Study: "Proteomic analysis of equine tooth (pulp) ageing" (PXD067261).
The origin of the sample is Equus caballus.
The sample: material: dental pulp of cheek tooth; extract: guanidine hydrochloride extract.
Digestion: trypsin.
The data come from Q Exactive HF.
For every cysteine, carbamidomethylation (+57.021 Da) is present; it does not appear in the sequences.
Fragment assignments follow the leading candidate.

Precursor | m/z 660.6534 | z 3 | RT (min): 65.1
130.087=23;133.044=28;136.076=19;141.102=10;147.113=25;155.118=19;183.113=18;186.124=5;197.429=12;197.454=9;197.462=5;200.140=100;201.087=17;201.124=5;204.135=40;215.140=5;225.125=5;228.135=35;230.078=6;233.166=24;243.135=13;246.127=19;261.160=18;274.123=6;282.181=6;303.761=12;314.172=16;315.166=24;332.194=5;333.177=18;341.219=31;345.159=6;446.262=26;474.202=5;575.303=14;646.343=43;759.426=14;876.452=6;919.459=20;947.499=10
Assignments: 147.113 is y(1) +K, 204.135 is y(2) +G, 333.177 is y(3) +Q[Deamidated], 446.262 is y(4) +L, 575.303 is y(5) +E, 646.343 is y(6) +A, 759.426 is y(7) +L, 919.459 is y(8) +C, 228.135 is b(2) +NL, 341.219 is b(3) +L, 130.087 is y(1)-NH3, 186.124 is y(2)-H2O, 315.166 is y(3)-H2O, 200.140 is a(2), 201.087 is internal AE, 215.140 is internal EL-CO, 225.125 is internal EL-H2O, 230.078 is internal ND, 233.166 is internal LF-CO, 243.135 is internal EL, 246.127 is internal CL-CO, 261.160 is internal LF, 274.123 is internal CL, 314.172 is internal LAE, 345.159 is internal CLA, 474.202 is internal ECLA, 133.044 is imm(C(cam))
Sequence: NLLFNDNTECLAELQ[Deamidated]GK
Confidence: confident
PTMs: deamidation on Q15
Formula: C84H134N22O31S
Calculated monoisotopic mass: 1978.9306 Da
Precursor mass error: +3.9 ppm
Explained intensity: 81%
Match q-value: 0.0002
Taxon: Equus caballus
Neutral mass: 1978.938 Da
Order not shown by the fragments: N1-L2, F4-E9